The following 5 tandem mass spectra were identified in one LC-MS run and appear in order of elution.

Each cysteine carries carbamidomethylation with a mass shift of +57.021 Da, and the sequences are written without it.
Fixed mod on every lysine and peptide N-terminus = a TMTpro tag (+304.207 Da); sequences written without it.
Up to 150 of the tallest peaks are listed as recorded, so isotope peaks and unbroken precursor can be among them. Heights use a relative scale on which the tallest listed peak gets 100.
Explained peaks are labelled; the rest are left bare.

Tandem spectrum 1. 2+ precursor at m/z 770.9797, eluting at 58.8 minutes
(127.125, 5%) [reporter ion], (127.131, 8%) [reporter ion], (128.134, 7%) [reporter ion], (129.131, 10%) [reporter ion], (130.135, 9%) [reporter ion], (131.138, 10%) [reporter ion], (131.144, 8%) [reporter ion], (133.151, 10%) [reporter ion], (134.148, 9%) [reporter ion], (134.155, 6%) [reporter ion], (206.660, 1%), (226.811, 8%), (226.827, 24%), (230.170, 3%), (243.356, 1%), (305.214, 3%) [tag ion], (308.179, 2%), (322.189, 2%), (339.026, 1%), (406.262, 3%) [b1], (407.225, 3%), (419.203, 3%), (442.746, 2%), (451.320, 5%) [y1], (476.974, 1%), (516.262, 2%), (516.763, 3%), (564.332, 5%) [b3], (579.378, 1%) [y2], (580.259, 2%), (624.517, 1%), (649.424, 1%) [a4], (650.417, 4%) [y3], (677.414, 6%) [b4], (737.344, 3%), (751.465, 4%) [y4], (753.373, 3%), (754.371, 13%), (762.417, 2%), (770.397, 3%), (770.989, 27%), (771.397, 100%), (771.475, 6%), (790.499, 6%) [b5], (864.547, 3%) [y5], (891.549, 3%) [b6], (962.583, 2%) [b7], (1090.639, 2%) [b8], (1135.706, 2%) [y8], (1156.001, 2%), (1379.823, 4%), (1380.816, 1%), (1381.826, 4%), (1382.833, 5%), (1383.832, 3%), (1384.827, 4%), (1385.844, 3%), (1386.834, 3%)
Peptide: TSALLTAQK 99%

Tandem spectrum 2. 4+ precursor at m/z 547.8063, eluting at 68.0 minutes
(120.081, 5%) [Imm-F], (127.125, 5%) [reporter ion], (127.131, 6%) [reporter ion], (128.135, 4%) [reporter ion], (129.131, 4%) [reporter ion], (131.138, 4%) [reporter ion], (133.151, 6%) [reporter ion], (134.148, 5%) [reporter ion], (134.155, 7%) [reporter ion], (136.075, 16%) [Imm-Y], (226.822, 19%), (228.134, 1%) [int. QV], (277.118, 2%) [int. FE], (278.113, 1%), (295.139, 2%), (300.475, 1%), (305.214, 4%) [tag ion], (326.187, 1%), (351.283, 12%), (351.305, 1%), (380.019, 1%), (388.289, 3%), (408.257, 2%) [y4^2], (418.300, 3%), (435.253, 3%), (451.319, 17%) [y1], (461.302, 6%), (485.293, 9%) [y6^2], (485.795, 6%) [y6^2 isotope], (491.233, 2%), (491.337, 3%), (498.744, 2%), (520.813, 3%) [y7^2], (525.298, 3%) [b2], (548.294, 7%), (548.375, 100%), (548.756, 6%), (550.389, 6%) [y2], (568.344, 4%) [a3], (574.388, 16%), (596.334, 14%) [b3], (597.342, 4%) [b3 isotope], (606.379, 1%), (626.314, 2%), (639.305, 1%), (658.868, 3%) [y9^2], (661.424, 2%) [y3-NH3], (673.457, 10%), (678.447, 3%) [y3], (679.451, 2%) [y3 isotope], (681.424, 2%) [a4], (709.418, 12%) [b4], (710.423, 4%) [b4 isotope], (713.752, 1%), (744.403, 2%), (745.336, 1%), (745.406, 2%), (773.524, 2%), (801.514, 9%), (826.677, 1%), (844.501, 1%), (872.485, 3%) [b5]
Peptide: YGALYFEAPGHQVK 99%

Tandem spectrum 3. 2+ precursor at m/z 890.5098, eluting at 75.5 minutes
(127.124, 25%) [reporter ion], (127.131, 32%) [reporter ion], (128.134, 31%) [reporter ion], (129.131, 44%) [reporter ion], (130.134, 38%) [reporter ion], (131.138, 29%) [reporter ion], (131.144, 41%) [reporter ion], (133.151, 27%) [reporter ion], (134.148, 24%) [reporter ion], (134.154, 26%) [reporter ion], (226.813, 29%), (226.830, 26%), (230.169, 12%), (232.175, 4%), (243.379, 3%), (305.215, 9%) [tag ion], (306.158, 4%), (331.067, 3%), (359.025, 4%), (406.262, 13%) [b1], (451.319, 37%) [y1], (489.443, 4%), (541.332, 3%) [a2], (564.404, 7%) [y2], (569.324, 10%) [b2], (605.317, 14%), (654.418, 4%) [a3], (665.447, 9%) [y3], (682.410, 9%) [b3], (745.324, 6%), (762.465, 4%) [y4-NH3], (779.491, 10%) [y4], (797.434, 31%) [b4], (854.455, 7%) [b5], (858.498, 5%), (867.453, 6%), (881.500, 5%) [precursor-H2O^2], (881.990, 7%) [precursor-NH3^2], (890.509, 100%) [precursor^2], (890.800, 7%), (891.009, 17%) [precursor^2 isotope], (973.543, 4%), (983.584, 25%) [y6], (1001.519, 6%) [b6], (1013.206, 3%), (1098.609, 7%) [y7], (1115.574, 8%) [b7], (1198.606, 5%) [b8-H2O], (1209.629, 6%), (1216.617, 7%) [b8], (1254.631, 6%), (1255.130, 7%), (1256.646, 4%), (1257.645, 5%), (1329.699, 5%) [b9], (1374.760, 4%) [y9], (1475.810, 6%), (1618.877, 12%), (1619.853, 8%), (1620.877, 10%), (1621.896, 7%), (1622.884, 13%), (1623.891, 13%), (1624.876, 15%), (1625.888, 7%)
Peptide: TYLDGFNTIK 99%

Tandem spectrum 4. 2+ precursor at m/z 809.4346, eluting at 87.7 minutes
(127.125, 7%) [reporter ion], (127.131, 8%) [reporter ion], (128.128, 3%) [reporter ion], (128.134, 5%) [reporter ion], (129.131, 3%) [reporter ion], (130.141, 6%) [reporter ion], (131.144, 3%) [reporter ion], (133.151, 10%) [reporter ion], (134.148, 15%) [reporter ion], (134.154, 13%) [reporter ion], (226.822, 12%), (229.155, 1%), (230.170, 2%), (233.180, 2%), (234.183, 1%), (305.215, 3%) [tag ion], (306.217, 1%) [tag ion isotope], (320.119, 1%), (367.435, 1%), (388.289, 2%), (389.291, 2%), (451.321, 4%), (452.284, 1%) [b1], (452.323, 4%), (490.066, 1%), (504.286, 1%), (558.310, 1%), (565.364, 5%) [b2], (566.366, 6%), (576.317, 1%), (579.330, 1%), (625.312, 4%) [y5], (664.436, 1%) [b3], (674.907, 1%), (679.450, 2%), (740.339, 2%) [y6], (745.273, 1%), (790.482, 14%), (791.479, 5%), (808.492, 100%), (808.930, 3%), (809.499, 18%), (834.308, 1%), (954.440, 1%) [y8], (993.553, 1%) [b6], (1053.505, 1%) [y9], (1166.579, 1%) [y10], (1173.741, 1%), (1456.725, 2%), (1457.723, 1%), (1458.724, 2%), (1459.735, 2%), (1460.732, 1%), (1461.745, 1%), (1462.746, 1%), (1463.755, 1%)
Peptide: FLVVDDFATMR 99%

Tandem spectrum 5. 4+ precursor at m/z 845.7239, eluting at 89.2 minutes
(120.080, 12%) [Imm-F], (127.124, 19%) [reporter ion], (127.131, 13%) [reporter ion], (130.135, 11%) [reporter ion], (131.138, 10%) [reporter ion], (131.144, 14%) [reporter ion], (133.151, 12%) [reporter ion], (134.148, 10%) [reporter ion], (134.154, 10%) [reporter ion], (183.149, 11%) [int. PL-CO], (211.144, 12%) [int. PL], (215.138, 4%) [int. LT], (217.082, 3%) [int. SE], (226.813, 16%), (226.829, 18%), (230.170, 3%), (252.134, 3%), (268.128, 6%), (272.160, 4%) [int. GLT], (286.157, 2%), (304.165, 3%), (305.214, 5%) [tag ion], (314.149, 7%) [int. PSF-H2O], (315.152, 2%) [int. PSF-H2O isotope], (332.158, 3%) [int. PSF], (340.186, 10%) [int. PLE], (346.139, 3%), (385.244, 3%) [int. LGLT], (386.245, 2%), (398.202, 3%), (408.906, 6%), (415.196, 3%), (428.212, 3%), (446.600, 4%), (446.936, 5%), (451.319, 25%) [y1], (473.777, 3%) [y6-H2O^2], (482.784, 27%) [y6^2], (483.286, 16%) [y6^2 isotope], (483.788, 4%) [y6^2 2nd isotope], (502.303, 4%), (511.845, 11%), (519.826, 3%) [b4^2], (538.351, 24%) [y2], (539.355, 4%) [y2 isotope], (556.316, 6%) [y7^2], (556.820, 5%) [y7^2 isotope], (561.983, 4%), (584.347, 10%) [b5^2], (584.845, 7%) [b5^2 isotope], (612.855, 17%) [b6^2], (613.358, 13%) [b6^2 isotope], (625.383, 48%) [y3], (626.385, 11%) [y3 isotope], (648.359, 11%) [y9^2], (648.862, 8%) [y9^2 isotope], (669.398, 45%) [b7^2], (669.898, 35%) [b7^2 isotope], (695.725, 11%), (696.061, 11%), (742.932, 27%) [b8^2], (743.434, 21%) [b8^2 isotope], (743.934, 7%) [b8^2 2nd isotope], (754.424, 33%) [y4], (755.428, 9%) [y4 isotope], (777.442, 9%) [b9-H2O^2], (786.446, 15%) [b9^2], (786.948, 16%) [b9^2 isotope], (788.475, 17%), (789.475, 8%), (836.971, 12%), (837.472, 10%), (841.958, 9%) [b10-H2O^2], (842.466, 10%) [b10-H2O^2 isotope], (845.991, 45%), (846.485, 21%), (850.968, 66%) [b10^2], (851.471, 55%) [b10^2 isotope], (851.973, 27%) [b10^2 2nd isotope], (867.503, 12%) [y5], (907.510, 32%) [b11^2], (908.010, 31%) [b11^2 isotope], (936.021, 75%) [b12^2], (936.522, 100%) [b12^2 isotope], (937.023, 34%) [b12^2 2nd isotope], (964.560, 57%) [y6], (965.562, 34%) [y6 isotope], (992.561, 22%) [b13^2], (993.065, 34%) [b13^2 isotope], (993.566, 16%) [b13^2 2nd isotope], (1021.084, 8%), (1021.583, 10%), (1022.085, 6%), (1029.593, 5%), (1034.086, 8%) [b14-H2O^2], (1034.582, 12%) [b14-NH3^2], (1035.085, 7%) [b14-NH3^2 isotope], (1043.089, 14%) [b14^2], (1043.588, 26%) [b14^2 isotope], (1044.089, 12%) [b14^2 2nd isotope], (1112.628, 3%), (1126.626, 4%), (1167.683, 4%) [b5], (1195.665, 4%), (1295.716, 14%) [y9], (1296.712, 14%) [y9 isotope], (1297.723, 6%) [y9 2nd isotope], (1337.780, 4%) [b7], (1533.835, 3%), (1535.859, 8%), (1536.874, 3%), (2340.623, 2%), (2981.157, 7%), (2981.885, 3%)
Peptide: TEKAEGLFSELGLTPSFPLESSK 99%

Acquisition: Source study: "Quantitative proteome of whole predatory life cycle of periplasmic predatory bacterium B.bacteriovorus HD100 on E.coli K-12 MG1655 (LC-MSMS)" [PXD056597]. Species: Bdellovibrio bacteriovorus HD100. The study measures the proteome of the predatory bacterium Bdellovibrio bacteriovorus HD100 across its whole predatory life cycle on Escherichia coli K-12 MG1655 prey, sampling from 15 min to 7 h after mixing, plus attack-phase predator and prey-only controls. Each biological replicate (five in total) was TMTpro 18-plex labelled with a pooled reference, then fractionated at high pH before LC-MS/MS. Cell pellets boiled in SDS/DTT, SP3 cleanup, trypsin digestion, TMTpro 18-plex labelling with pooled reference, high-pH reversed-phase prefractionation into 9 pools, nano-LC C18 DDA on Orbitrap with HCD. The protease here was trypsin. The mass spectrometer used for acquisition was Orbitrap Fusion Lumos.